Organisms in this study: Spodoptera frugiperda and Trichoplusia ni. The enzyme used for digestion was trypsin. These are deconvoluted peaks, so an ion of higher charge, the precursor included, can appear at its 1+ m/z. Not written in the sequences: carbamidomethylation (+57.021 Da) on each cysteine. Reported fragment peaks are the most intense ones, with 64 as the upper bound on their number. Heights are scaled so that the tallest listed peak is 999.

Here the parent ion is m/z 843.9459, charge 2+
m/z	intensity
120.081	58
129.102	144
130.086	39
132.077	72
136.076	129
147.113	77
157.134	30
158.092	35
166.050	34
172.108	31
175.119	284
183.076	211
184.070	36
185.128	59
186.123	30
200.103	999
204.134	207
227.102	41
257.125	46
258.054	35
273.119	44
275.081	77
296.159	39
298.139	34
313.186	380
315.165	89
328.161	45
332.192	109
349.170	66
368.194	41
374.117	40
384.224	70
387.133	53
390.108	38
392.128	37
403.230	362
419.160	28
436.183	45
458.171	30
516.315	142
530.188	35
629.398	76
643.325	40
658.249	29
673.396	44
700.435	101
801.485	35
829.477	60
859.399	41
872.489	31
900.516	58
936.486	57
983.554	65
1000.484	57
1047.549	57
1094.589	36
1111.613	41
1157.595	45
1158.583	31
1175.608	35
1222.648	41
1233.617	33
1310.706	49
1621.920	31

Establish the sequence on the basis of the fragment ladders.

The neutral mass calculated from the precursor m/z 843.9459 and charge 2+ is 1685.877 Da.

With water plus a proton (19.018) as the starting point, the y ladder from the C-terminus reads:
y1 147.113: +128.095 = K
y2 204.134: +57.021 = G
y3 332.192: +128.058 = Q
y4 403.230: +71.038 = A
y5 516.315: +113.085 = L/I
y6 629.398: +113.083 = L/I
y7 700.435: +71.037 = A
y8 829.477: +129.042 = E
y9 900.516: +71.039 = A
y10 1047.549: +147.033 = M(+15.99)
y11 1175.608: +128.059 = Q
Step from the final y ion to the whole peptide (MH+): 511.28 = an unresolved gap

b series from the N-terminal end, starting value H+ (1.007):
b2 200.103: +199.096 = a mass that would fit A + Q
b3 313.186: +113.083 = L/I
b4 384.224: +71.038 = A

Between the cleavages of b 384.224 and y 1175.608, by the precursor mass: 128.06 = Q

Sequence with mass gaps: [199.096]LAQQM[Oxidation]AEALLAQGK. Mass does not tell L from I, so L stands for either.

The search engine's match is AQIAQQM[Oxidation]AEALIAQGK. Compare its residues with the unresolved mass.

Gap 199.096 -> AQ (199.096)
Peptide mass: 1685.877 Da (calculated).

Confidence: 99%
Fragment assignments: 129.10 is y1-H2O, 130.09 is y1-NH3, 147.11 is y1, 157.13 is internal IA-CO, 172.11 is a2, 183.08 is b2-NH3, 185.13 is internal IA, 186.12 is y2-H2O, 200.10 is b2, 204.13 is y2, 257.13 is internal QQ, 296.16 is b3-NH3, 313.19 is b3, 315.17 is y3-NH3, 328.16 is internal AQQ, 332.19 is y3, 384.22 is b4, 403.23 is y4, 419.16 is internal M[Oxidation]AEA, 516.32 is y5, 629.40 is y6, 700.44 is y7, 829.48 is y8, 900.52 is y9, 983.55 is y10-CH4SO, 1047.55 is y10, 1111.61 is y11-CH4SO, 1157.60 is y11-H2O, 1158.58 is y11-NH3, 1175.61 is y11, 1310.71 is y13-CH4SO